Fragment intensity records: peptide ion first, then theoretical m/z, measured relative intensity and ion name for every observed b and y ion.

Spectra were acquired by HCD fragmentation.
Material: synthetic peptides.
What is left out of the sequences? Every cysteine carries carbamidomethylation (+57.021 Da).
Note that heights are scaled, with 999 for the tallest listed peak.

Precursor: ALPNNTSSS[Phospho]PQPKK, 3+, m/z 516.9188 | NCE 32
147.11(290) y1; 185.13(569) b2; 275.21(70) y2; 282.18(50) b3; 299.19(220) y5++;
372.26(829) y3; 577.27(70) y10++; 597.37(509) y5; 682.81(999) y12++; 764.37(60) y6;
851.40(120) y7; 938.43(200) y8; 1039.48(220) y9; 1153.52(110) y10; 1267.57(50) y11

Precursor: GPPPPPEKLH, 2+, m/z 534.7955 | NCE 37
155.08(999) b2; 156.08(569) y1; 252.13(210) b3; 269.16(50) y2; 349.19(50) b4;
360.71(120) y6++; 397.26(40) y3; 409.23(180) y7++; 457.76(130) y8++; 623.35(210) y5;
720.40(869) y6; 817.46(859) y7; 914.51(929) y8

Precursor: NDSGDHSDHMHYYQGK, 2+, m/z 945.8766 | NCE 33
147.11(90) y1; 204.13(470) y2; 230.08(310) b2; 332.19(579) y3; 489.16(90) b5;
495.26(999) y4; 617.22(490) b11++; 626.22(250) b6; 658.32(649) y5; 698.75(539) b12++;
701.80(749) y11++; 713.25(150) b7; 759.31(80) y12++; 780.28(400) b13++; 787.83(240) y13++;
795.38(549) y6; 828.28(619) b8; 831.34(869) y14++; 844.31(500) b14++; 872.82(280) b15++;
888.86(160) y15++; 926.42(230) y7; 965.33(360) b9; 1063.48(460) y8; 1096.37(430) b10;
1178.50(130) y9; 1233.43(500) b11; 1265.54(340) y10; 1396.50(280) b12; 1402.60(120) y11;
1559.56(200) b13; 1574.64(70) y13

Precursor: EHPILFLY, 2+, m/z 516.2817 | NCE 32
182.08(999) y1; 267.11(350) b2; 295.17(200) y2; 364.16(100) b3; 477.25(170) b4;
590.33(450) b5; 737.40(809) b6; 850.48(170) b7

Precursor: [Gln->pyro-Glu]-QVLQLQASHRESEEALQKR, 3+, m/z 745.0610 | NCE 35
175.12(659) y1; 211.11(40) b2; 303.21(70) y2; 308.20(20) y5++; 324.19(659) b3;
372.72(10) y6++; 431.27(70) y3; 452.25(460) b4; 544.36(60) y4; 545.28(10) y9++;
565.33(130) b5; 572.81(10) b10++; 615.39(180) y5; 623.33(170) y10++; 637.34(30) b11++;
680.85(10) b12++; 691.86(240) y11++; 693.39(20) b6; 735.38(500) y12++; 744.44(160) y6;
764.43(20) b7; 770.89(909) y13++; 809.89(30) b14++; 834.92(999) y14++; 845.41(20) b15++;
873.48(50) y7; 891.47(989) y15++; 955.50(340) y16++; 960.51(90) y8; 1012.04(50) y17++;
1089.55(80) y9

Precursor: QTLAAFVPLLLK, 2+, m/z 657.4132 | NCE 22
147.11(60) y1; 230.11(390) b2; 260.20(90) y2; 343.20(180) b3; 373.28(30) y3;
414.23(210) b4; 415.28(10) y7++; 450.80(10) y8++; 485.27(120) b5; 542.86(40) y10++;
583.42(539) y5; 593.38(10) y11++; 632.34(50) b6; 682.49(500) y6; 731.41(50) b7;
829.55(999) y7; 900.59(739) y8; 971.63(529) y9; 1054.63(10) b10; 1084.71(380) y10;
1167.71(10) b11; 1185.76(30) y11

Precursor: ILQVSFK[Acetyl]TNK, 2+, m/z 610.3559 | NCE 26
147.11(40) y1; 227.18(460) b2; 261.16(60) y2; 340.19(10) y5++; 355.23(569) b3;
362.20(150) y3; 383.71(90) y6++; 454.30(90) b4; 497.27(370) y8++; 532.31(160) y4;
553.81(160) y9++; 679.38(240) y5; 766.41(999) y6; 858.51(10) b7; 865.48(979) y7;
993.54(939) y8; 1106.62(140) y9